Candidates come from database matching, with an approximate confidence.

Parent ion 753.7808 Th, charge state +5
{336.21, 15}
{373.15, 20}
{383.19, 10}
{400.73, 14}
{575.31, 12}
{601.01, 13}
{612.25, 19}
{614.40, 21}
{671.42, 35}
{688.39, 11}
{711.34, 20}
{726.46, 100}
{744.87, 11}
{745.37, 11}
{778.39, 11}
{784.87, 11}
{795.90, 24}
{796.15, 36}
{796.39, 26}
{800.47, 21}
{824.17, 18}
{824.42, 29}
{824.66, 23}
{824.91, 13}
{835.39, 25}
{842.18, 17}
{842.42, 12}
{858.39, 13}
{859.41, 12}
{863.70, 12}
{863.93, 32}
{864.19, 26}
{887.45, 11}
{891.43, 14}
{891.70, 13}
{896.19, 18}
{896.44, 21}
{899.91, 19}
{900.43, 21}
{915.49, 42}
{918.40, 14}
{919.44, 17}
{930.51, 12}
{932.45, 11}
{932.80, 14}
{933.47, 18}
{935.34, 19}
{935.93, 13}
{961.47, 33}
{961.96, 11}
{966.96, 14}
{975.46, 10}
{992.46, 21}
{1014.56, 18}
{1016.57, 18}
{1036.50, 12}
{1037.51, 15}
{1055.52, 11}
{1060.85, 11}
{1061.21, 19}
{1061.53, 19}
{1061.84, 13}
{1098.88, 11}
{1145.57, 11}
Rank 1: ALESAIANAEHNEGLDVDDLRVSTVMVDEGPTLKR (90%)
Mods: none
Order taken from the database: A1-I6, A7-D19, L20-R21, S23-M26, P31-R35
Ions assigned:
614.40: y5
671.42: y6
336.21: y6^2
800.47: y7
400.73: y7^2
915.49: y8
1014.56: y9
601.01: y16^3
1060.85: y29^3
745.37: b21^3
778.39: b22^3
383.19: b4-H2O
824.42: b9-NH3
859.41: b17-NH3^2

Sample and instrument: The proteins underwent trypsin digestion. For these measurements the instrument was Q Exactive HF-X and fragmentation was done by HCD.